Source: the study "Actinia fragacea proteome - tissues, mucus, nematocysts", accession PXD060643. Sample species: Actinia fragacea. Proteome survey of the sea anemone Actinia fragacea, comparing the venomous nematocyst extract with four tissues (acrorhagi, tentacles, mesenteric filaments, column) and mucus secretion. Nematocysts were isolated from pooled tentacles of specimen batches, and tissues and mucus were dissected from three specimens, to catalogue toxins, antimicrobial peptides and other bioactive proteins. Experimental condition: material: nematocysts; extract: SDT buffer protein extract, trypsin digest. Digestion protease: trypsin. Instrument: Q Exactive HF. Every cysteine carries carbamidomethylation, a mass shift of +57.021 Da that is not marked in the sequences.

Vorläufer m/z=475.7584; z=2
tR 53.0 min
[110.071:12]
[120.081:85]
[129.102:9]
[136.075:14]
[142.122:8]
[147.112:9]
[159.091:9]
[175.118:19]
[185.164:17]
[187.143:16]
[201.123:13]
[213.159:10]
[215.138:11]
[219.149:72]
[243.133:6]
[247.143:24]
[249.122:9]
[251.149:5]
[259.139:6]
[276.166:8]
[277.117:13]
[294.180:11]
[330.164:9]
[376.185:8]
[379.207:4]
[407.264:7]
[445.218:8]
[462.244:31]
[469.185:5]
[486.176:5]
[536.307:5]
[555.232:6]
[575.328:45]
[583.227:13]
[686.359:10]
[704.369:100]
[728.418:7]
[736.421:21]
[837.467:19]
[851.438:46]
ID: VFEIWTR (confidence 99%)
Chemical formula: C46H67N11O11 | Calculated mass: 949.5022 Da | Mass error: +0.1 ppm | Matched intensity: 69% | Bonds covered: 6 of 6 | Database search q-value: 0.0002
Annotation:
[110.071:12] unassigned
[120.081:85] imm. F
[129.102:9] unassigned
[136.075:14] unassigned
[142.122:8] unassigned
[147.112:9] unassigned
[159.091:9] imm. W
[175.118:19] y1
[185.164:17] unassigned
[187.143:16] unassigned
[201.123:13] unassigned
[213.159:10] unassigned
[215.138:11] int EI-CO
[219.149:72] a2
[243.133:6] int EI
[247.143:24] b2
[249.122:9] int FE-CO
[251.149:5] unassigned
[259.139:6] y2-NH3
[276.166:8] y2
[277.117:13] int FE
[294.180:11] unassigned
[330.164:9] unassigned
[376.185:8] b3
[379.207:4] unassigned
[407.264:7] unassigned
[445.218:8] y3-NH3
[462.244:31] y3
[469.185:5] unassigned
[486.176:5] unassigned
[536.307:5] unassigned
[555.232:6] unassigned
[575.328:45] y4
[583.227:13] unassigned
[686.359:10] y5-H2O
[704.369:100] y5
[728.418:7] unassigned
[736.421:21] unassigned
[837.467:19] unassigned
[851.438:46] y6